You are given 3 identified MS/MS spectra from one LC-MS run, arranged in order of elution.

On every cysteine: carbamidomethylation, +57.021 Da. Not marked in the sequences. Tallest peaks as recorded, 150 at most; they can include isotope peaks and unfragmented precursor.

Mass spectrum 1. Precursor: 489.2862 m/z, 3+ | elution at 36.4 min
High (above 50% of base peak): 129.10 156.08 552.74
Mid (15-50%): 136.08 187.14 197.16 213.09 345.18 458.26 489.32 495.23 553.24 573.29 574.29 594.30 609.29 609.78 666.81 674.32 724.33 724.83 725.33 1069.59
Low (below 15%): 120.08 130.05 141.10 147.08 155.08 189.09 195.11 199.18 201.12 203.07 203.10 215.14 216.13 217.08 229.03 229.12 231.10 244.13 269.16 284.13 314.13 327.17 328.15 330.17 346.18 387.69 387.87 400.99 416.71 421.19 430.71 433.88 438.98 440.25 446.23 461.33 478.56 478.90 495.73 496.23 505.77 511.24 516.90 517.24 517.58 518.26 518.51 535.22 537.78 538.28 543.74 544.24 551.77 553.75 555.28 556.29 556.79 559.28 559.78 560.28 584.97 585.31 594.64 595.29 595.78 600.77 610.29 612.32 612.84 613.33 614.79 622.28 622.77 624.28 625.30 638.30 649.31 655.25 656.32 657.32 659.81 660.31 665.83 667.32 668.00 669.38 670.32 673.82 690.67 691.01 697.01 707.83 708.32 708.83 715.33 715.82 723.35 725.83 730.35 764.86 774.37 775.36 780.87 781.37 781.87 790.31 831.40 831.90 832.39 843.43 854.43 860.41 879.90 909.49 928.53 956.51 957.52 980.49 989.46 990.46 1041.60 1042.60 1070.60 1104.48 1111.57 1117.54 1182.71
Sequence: KILTTEGRNALIH, 90%
Calculated mass: 1464.8413 Da; Error: -3.1 ppm; Taxon: Homo sapiens; Residues whose order the peaks leave open: E6-L11
Peaks accounted for: y(1) = 156.08, y(2) = 269.16, y(9) 2+ = 505.77, y(10) 2+ = 556.29, y(10) 2+ isotope = 556.79, y(11) 2+ = 612.84, y(12) 2+ = 669.38, y(8) = 909.49, y(10) = 1111.57

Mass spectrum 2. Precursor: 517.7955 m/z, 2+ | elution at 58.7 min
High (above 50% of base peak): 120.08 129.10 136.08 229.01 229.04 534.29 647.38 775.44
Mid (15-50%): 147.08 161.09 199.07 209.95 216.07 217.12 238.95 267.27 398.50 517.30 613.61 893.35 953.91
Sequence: KEYIIQVAA, 90%; TGVYILIGAGA, 5%
The evidence is split between these peptides.
Calculated mass: 1033.5808 Da; Error: -4.2 ppm; Taxon: Homo sapiens; Residues whose order the peaks leave open: K1-I4
Peaks accounted for (first sequence): Y immonium = 136.08, y(2) = 161.09, b(4) = 534.29, b(5) = 647.38, b(6) = 775.44

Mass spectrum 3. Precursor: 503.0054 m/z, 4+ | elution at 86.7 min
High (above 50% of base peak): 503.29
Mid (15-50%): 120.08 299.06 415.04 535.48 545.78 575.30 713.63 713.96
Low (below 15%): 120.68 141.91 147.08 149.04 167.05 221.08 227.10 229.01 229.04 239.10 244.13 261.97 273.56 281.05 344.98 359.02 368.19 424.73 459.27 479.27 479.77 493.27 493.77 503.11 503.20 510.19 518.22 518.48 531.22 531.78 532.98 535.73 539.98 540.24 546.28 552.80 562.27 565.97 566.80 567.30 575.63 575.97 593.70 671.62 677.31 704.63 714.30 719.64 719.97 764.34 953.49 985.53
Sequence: KGDGMRGLAVFISDIRNC, 90%
Calculated mass: 2007.9983 Da; Error: -2.9 ppm; Residues whose order the peaks leave open: K1-V10, I15-C18
Peaks accounted for: F immonium = 120.08, b(10) 2+ = 493.27, b(10) 2+ isotope = 493.77, y(4) = 562.27, b(11) 2+ = 566.80, b(11) 2+ isotope = 567.30, y(5) = 677.31, y(6) = 764.34, b(10) = 985.53

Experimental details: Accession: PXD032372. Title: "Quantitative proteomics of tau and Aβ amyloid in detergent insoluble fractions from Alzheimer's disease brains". The specimen is from Homo sapiens. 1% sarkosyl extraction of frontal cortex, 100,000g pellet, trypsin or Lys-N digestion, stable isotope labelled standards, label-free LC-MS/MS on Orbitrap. Experimental condition: material: frontal cortex; clinical group: Alzheimer's disease. Proteins were proteolysed with Lys-N. Spectra were acquired by HCD fragmentation; the instrument was Orbitrap Eclipse.